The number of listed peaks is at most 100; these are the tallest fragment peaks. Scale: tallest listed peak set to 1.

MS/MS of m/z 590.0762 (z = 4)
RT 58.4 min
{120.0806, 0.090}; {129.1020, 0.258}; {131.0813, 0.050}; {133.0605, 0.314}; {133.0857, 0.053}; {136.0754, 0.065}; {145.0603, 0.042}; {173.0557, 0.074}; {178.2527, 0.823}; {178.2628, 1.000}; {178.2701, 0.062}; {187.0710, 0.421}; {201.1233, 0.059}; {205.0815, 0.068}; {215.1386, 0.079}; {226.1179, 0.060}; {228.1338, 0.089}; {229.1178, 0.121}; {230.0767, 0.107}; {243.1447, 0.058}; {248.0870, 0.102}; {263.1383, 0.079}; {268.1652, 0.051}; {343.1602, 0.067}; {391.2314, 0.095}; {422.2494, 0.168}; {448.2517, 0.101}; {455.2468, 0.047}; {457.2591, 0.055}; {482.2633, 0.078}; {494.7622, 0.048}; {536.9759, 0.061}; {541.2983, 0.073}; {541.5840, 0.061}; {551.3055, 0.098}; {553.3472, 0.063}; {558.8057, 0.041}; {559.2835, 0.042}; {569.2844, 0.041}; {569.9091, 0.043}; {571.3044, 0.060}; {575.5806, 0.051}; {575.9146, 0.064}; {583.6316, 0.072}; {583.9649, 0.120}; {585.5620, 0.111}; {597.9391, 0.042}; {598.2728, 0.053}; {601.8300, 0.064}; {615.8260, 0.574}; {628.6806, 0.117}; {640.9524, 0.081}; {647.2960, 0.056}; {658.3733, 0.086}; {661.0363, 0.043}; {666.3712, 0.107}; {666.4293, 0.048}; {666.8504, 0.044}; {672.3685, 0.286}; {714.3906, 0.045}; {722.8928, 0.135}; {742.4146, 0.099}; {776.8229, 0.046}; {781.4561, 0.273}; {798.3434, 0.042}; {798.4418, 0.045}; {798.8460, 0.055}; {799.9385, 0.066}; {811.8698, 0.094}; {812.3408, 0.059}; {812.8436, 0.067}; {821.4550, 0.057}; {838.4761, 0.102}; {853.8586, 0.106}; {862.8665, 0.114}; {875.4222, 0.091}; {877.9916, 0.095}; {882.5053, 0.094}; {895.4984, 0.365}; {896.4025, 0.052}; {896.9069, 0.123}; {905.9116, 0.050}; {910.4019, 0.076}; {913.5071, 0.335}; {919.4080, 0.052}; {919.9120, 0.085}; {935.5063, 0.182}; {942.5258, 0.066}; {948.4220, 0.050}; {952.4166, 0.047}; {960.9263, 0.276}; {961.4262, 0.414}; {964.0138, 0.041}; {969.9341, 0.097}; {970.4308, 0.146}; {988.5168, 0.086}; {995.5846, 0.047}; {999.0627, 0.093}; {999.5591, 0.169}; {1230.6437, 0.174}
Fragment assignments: 615.83 [b10^2] | 895.50 [y9-18] | 913.51 [y9] | 133.06 [y2] | 672.37 [b11^2] | 1230.64 [b10] | 999.56 [b17^2 13C] | 722.89 [b12^2] | 628.68 [b16^3] | 666.37 [b17^3] | 230.08 [y3-18] | 248.09 [y3] | 448.25 [y9-18^2] | 742.41 [b19^3] | 551.31 [b9^2] | 999.06 [b17^2] | 228.13 [b2] | 988.52 [b8] | 482.26 [b12^3] | 343.16 [y4-18] | 942.53 [b16^2] | 136.08 [Y immonium] | 553.35 [PSRVI internal] | 457.26 [y9^2] | 666.43 [PSRVIL internal] | 494.76 [b8^2] | 798.44 [y8-18]
Proposed sequence: INKPERSYLEITPSRVILDGG, 0.99
Matched intensity: 32%; Bond coverage: 10 of 20; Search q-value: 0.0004; Protein match: Inter-alpha-trypsin inhibitor heavy chain H5 (ITIH5, Q86UX2); Taxon: Homo sapiens

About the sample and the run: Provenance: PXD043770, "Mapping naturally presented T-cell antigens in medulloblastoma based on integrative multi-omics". The sample was sourced from Homo sapiens. The sample: material: brain tumor tissue; clinical group: medulloblastoma; extract: HLA class II immunoprecipitation (Tü39 and L243). Was there a digestion step? No, the peptides were measured without protease treatment. Instrument: Orbitrap Fusion Lumos; fragmentation: HCD.